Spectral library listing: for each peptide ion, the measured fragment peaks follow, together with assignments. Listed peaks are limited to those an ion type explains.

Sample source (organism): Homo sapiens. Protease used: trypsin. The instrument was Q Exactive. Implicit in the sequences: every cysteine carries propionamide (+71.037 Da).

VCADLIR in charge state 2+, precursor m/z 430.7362
72.081 100 V immonium
86.097 67 L/I immonium
158.092 3 y1-NH3+
175.119 30 y1+
246.126 19 a2+
271.175 3 y2-NH3+
274.121 6 b2+
288.202 3 y2+
300.154 3 internal ADL
361.117 3 internal CAD
401.286 25 y3+
516.314 8 y4+
587.350 49 y5+
761.395 55 y6+
860.458 15 precursor+
ID confidence: 0.99